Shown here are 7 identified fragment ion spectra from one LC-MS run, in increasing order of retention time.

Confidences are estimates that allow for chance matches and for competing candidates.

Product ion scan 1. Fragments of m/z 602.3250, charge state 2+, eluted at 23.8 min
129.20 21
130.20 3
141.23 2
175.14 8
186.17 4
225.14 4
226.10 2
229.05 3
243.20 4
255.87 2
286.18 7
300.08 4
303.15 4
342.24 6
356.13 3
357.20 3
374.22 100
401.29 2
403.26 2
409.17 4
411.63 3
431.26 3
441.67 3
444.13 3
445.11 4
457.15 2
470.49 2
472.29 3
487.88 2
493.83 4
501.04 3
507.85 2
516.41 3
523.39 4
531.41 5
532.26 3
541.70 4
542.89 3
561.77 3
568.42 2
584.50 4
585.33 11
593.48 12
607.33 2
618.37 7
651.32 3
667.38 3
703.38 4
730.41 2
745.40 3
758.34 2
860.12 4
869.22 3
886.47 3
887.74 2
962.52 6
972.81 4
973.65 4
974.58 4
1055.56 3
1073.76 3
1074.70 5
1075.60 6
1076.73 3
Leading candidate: KNMRHYLNK (secure, 98%)
Precursor mass error: +1.0 ppm
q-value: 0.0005
What each peak is:
129.20 21 y1-H2O+
130.20 3 unassigned
141.23 2 unassigned
175.14 8 unassigned
186.17 4 unassigned
225.14 4 b2-H2O+
226.10 2 unassigned
229.05 3 unassigned
243.20 4 unassigned
255.87 2 unassigned
286.18 7 unassigned
300.08 4 unassigned
303.15 4 unassigned
342.24 6 unassigned
356.13 3 unassigned
357.20 3 unassigned
374.22 100 y3+ or b3+
401.29 2 unassigned
403.26 2 unassigned
409.17 4 unassigned
411.63 3 unassigned
431.26 3 unassigned
441.67 3 unassigned
444.13 3 unassigned
445.11 4 unassigned
457.15 2 unassigned
470.49 2 unassigned
472.29 3 unassigned
487.88 2 unassigned
493.83 4 unassigned
501.04 3 unassigned
507.85 2 unassigned
516.41 3 unassigned
523.39 4 unassigned
531.41 5 unassigned
532.26 3 unassigned
541.70 4 unassigned
542.89 3 unassigned
561.77 3 unassigned
568.42 2 unassigned
584.50 4 unassigned
585.33 11 unassigned
593.48 12 p-H2O++
607.33 2 unassigned
618.37 7 unassigned
651.32 3 unassigned
667.38 3 b5+
703.38 4 unassigned
730.41 2 unassigned
745.40 3 unassigned
758.34 2 unassigned
860.12 4 unassigned
869.22 3 unassigned
886.47 3 unassigned
887.74 2 unassigned
962.52 6 unassigned
972.81 4 unassigned
973.65 4 unassigned
974.58 4 unassigned
1055.56 3 unassigned
1073.76 3 unassigned
1074.70 5 unassigned
1075.60 6 y8+
1076.73 3 y8+ iso1

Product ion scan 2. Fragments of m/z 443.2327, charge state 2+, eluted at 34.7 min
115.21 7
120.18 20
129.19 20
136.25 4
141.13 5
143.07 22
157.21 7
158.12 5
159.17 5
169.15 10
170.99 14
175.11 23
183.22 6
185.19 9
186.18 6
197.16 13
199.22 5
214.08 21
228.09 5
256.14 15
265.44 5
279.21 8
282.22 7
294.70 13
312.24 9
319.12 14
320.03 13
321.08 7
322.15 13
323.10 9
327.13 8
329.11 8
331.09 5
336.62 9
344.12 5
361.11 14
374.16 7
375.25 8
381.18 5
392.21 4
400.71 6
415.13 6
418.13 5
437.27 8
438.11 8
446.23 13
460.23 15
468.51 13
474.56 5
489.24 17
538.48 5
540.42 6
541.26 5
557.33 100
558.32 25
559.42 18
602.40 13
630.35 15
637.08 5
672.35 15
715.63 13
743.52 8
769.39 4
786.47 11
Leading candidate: VNDPVWR (secure, 99%)
Precursor mass error: +0.4 ppm
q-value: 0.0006
What each peak is:
115.21 7 unassigned
120.18 20 unassigned
129.19 20 unassigned
136.25 4 unassigned
141.13 5 unassigned
143.07 22 unassigned
157.21 7 unassigned
158.12 5 unassigned
159.17 5 imm(W)
169.15 10 unassigned
170.99 14 unassigned
175.11 23 y1+
183.22 6 unassigned
185.19 9 unassigned
186.18 6 unassigned
197.16 13 b2-NH3+
199.22 5 unassigned
214.08 21 b2+
228.09 5 unassigned
256.14 15 unassigned
265.44 5 unassigned
279.21 8 y4++
282.22 7 unassigned
294.70 13 unassigned
312.24 9 unassigned
319.12 14 unassigned
320.03 13 unassigned
321.08 7 unassigned
322.15 13 unassigned
323.10 9 unassigned
327.13 8 unassigned
329.11 8 b3+
331.09 5 unassigned
336.62 9 unassigned
344.12 5 y2-NH3+
361.11 14 y2+
374.16 7 unassigned
375.25 8 unassigned
381.18 5 unassigned
392.21 4 unassigned
400.71 6 unassigned
415.13 6 unassigned
418.13 5 unassigned
437.27 8 unassigned
438.11 8 unassigned
446.23 13 unassigned
460.23 15 y3+
468.51 13 unassigned
474.56 5 unassigned
489.24 17 unassigned
538.48 5 unassigned
540.42 6 unassigned
541.26 5 unassigned
557.33 100 y4+
558.32 25 y4+ iso1
559.42 18 unassigned
602.40 13 unassigned
630.35 15 unassigned
637.08 5 unassigned
672.35 15 y5+
715.63 13 unassigned
743.52 8 unassigned
769.39 4 y6-NH3+
786.47 11 y6+

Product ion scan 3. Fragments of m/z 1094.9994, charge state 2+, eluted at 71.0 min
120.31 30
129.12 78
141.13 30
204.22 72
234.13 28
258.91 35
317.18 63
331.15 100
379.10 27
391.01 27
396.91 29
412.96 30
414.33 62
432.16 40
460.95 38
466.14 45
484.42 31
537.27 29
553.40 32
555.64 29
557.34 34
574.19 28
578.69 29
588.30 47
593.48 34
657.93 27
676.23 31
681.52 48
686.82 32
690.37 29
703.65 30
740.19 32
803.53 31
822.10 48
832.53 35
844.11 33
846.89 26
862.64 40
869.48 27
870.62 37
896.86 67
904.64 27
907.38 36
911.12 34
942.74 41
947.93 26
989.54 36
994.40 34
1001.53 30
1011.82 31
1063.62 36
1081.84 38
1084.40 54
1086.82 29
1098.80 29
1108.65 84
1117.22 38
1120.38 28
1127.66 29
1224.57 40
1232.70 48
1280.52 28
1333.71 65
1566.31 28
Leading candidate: SENFNTYTTDLGEEGVDLGK (probable, 90%)
Precursor mass error: +1.6 ppm
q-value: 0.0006
What each peak is:
120.31 30 imm(F)
129.12 78 y1-H2O+
141.13 30 unassigned
204.22 72 y2+
234.13 28 unassigned
258.91 35 unassigned
317.18 63 y3+
331.15 100 b3+
379.10 27 unassigned
391.01 27 unassigned
396.91 29 unassigned
412.96 30 unassigned
414.33 62 unassigned
432.16 40 y4+
460.95 38 unassigned
466.14 45 unassigned
484.42 31 unassigned
537.27 29 unassigned
553.40 32 unassigned
555.64 29 unassigned
557.34 34 unassigned
574.19 28 b5-H2O+
578.69 29 unassigned
588.30 47 y6+
593.48 34 unassigned
657.93 27 unassigned
676.23 31 b6-NH3+
681.52 48 unassigned
686.82 32 unassigned
690.37 29 unassigned
703.65 30 unassigned
740.19 32 unassigned
803.53 31 unassigned
822.10 48 unassigned
832.53 35 unassigned
844.11 33 unassigned
846.89 26 unassigned
862.64 40 unassigned
869.48 27 unassigned
870.62 37 unassigned
896.86 67 unassigned
904.64 27 unassigned
907.38 36 unassigned
911.12 34 unassigned
942.74 41 unassigned
947.93 26 unassigned
989.54 36 unassigned
994.40 34 unassigned
1001.53 30 unassigned
1011.82 31 unassigned
1063.62 36 unassigned
1081.84 38 unassigned
1084.40 54 unassigned
1086.82 29 p-NH3++
1098.80 29 unassigned
1108.65 84 unassigned
1117.22 38 unassigned
1120.38 28 unassigned
1127.66 29 unassigned
1224.57 40 unassigned
1232.70 48 y12+
1280.52 28 unassigned
1333.71 65 y13+
1566.31 28 unassigned

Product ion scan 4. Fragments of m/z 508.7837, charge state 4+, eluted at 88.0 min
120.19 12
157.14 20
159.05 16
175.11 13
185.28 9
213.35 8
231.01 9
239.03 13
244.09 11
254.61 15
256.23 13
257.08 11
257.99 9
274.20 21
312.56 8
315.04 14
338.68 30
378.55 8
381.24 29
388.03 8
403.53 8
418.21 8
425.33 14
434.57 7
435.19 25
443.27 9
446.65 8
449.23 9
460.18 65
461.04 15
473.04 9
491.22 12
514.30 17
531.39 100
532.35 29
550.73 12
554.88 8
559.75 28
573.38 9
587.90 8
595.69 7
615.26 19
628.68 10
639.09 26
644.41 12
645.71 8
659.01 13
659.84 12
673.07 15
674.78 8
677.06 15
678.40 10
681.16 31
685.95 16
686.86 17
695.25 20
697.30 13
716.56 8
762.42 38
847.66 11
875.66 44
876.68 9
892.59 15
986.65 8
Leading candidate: VRFPDFLKDGAAAIAWVR (secure, 99%)
Precursor mass error: +0.1 ppm
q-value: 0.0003
What each peak is:
120.19 12 imm(F)
157.14 20 y1-H2O+
159.05 16 imm(W)
175.11 13 y1+
185.28 9 unassigned
213.35 8 unassigned
231.01 9 unassigned
239.03 13 unassigned
244.09 11 unassigned
254.61 15 unassigned
256.23 13 b2+
257.08 11 unassigned
257.99 9 unassigned
274.20 21 y2+
312.56 8 unassigned
315.04 14 unassigned
338.68 30 unassigned
378.55 8 unassigned
381.24 29 unassigned
388.03 8 unassigned
403.53 8 unassigned
418.21 8 unassigned
425.33 14 unassigned
434.57 7 unassigned
435.19 25 unassigned
443.27 9 y3-NH3+
446.65 8 unassigned
449.23 9 unassigned
460.18 65 y3+
461.04 15 y3+ iso1
473.04 9 unassigned
491.22 12 unassigned
514.30 17 y4-NH3+
531.39 100 y4+
532.35 29 y4+ iso1
550.73 12 unassigned
554.88 8 unassigned
559.75 28 b9++
573.38 9 unassigned
587.90 8 unassigned
595.69 7 unassigned
615.26 19 b5+
628.68 10 unassigned
639.09 26 unassigned
644.41 12 y5+
645.71 8 unassigned
659.01 13 unassigned
659.84 12 unassigned
673.07 15 unassigned
674.78 8 unassigned
677.06 15 unassigned
678.40 10 unassigned
681.16 31 unassigned
685.95 16 unassigned
686.86 17 unassigned
695.25 20 b13++
697.30 13 unassigned
716.56 8 unassigned
762.42 38 b6+
847.66 11 unassigned
875.66 44 b7+
876.68 9 b7+ iso1
892.59 15 unassigned
986.65 8 b8-NH3+

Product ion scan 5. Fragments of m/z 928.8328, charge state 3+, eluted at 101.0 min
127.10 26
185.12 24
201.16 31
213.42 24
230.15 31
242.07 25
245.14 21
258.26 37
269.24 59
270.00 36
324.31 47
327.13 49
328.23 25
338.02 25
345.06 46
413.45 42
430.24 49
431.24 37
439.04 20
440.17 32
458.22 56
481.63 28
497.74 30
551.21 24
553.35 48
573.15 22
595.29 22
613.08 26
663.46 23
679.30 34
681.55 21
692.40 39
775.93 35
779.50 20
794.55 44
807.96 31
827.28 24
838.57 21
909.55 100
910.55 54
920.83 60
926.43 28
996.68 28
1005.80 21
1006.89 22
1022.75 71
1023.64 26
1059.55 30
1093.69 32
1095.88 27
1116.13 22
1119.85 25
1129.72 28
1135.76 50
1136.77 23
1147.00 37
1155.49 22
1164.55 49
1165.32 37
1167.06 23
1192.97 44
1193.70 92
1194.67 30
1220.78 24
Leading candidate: SLSGLPPEPASLSGSGLVLIDLQNTYR (probable, 90%)
Precursor mass error: +2.2 ppm
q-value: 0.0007
What each peak is:
127.10 26 unassigned
185.12 24 unassigned
201.16 31 b2+
213.42 24 unassigned
230.15 31 unassigned
242.07 25 unassigned
245.14 21 unassigned
258.26 37 unassigned
269.24 59 unassigned
270.00 36 unassigned
324.31 47 unassigned
327.13 49 unassigned
328.23 25 unassigned
338.02 25 unassigned
345.06 46 unassigned
413.45 42 unassigned
430.24 49 unassigned
431.24 37 unassigned
439.04 20 unassigned
440.17 32 unassigned
458.22 56 b5+
481.63 28 unassigned
497.74 30 unassigned
551.21 24 unassigned
553.35 48 y4+
573.15 22 unassigned
595.29 22 unassigned
613.08 26 unassigned
663.46 23 y5-H2O+
679.30 34 unassigned
681.55 21 y5+
692.40 39 unassigned
775.93 35 b17++
779.50 20 unassigned
794.55 44 y6+
807.96 31 unassigned
827.28 24 unassigned
838.57 21 unassigned
909.55 100 y7+
910.55 54 y7+ iso1
920.83 60 unassigned
926.43 28 unassigned
996.68 28 unassigned
1005.80 21 unassigned
1006.89 22 unassigned
1022.75 71 y8+
1023.64 26 y8+ iso1
1059.55 30 unassigned
1093.69 32 unassigned
1095.88 27 unassigned
1116.13 22 unassigned
1119.85 25 unassigned
1129.72 28 unassigned
1135.76 50 y9+
1136.77 23 y9+ iso1
1147.00 37 unassigned
1155.49 22 unassigned
1164.55 49 y22++
1165.32 37 unassigned
1167.06 23 unassigned
1192.97 44 unassigned
1193.70 92 unassigned
1194.67 30 unassigned
1220.78 24 y23++

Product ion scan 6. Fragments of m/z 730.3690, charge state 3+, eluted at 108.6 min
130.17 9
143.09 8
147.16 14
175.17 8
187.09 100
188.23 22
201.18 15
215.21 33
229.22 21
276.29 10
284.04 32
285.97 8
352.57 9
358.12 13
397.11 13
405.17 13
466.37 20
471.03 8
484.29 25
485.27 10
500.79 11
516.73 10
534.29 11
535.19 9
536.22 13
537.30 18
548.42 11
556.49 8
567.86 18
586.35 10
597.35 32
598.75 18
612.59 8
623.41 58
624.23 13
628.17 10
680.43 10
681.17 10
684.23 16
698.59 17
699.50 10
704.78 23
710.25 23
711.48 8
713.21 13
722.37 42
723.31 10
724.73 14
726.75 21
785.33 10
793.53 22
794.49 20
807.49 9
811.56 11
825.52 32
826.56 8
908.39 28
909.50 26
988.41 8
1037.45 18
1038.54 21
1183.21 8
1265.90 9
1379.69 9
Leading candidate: TLPADSLILDLEDAVSMEEK (secure, 99%)
Precursor mass error: +1.4 ppm
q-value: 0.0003
What each peak is:
130.17 9 y1-NH3+
143.09 8 unassigned
147.16 14 y1+
175.17 8 unassigned
187.09 100 a2+
188.23 22 unassigned
201.18 15 unassigned
215.21 33 b2+
229.22 21 unassigned
276.29 10 y2+
284.04 32 a3+
285.97 8 unassigned
352.57 9 unassigned
358.12 13 unassigned
397.11 13 unassigned
405.17 13 y3+
466.37 20 unassigned
471.03 8 unassigned
484.29 25 unassigned
485.27 10 unassigned
500.79 11 unassigned
516.73 10 unassigned
534.29 11 unassigned
535.19 9 unassigned
536.22 13 y4+
537.30 18 unassigned
548.42 11 unassigned
556.49 8 unassigned
567.86 18 unassigned
586.35 10 unassigned
597.35 32 unassigned
598.75 18 unassigned
612.59 8 unassigned
623.41 58 y5+
624.23 13 y5+ iso1
628.17 10 unassigned
680.43 10 b7-H2O+
681.17 10 unassigned
684.23 16 unassigned
698.59 17 unassigned
699.50 10 unassigned
704.78 23 unassigned
710.25 23 unassigned
711.48 8 unassigned
713.21 13 unassigned
722.37 42 y6+
723.31 10 y6+ iso1
724.73 14 p-H2O+++
726.75 21 unassigned
785.33 10 unassigned
793.53 22 y7+ or b8-H2O+
794.49 20 unassigned
807.49 9 unassigned
811.56 11 b8+
825.52 32 unassigned
826.56 8 unassigned
908.39 28 y8+
909.50 26 unassigned
988.41 8 y18++
1037.45 18 y9+
1038.54 21 unassigned
1183.21 8 unassigned
1265.90 9 unassigned
1379.69 9 unassigned

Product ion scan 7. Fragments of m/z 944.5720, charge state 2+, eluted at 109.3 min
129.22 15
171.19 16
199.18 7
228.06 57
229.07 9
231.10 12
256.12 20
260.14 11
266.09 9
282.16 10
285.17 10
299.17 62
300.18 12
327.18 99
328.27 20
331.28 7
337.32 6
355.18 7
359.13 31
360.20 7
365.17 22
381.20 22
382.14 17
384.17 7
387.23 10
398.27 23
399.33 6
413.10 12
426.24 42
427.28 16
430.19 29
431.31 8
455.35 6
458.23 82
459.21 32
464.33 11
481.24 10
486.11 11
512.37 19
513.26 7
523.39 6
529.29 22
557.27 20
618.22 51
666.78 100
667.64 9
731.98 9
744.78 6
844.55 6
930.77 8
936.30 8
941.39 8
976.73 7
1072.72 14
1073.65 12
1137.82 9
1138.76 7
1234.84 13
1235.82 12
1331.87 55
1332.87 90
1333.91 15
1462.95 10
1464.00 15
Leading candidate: VAGVVMPPPLLALAALDLK (secure, 99%)
Precursor mass error: +1.4 ppm
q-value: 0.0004
What each peak is:
129.22 15 unassigned
171.19 16 b2+
199.18 7 unassigned
228.06 57 b3+
229.07 9 unassigned
231.10 12 unassigned
256.12 20 unassigned
260.14 11 y2+
266.09 9 unassigned
282.16 10 unassigned
285.17 10 unassigned
299.17 62 a4+
300.18 12 unassigned
327.18 99 b4+
328.27 20 unassigned
331.28 7 unassigned
337.32 6 unassigned
355.18 7 unassigned
359.13 31 unassigned
360.20 7 unassigned
365.17 22 unassigned
381.20 22 unassigned
382.14 17 unassigned
384.17 7 unassigned
387.23 10 unassigned
398.27 23 a5+
399.33 6 unassigned
413.10 12 unassigned
426.24 42 b5+
427.28 16 b5+ iso1
430.19 29 unassigned
431.31 8 unassigned
455.35 6 y9-H2O++
458.23 82 unassigned
459.21 32 unassigned
464.33 11 y9++
481.24 10 unassigned
486.11 11 unassigned
512.37 19 unassigned
513.26 7 unassigned
523.39 6 unassigned
529.29 22 a6+
557.27 20 b6+
618.22 51 y12++
666.78 100 y13++
667.64 9 unassigned
731.98 9 y14++
744.78 6 unassigned
844.55 6 unassigned
930.77 8 unassigned
936.30 8 unassigned
941.39 8 unassigned
976.73 7 unassigned
1072.72 14 unassigned
1073.65 12 unassigned
1137.82 9 y11+
1138.76 7 y11+ iso1
1234.84 13 y12+
1235.82 12 y12+ iso1
1331.87 55 y13+
1332.87 90 unassigned
1333.91 15 unassigned
1462.95 10 y14+
1464.00 15 unassigned

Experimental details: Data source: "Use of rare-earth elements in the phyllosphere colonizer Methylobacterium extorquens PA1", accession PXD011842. Sampled organism(s): Methylorubrum extorquens PA1. Conditions of this sample: strain: PA1; material: bacterial cells. enzyme=trypsin. Fragmentation by HCD; spectra measured on Orbitrap Fusion. MS2 resolution: low (0.5 m/z tolerance).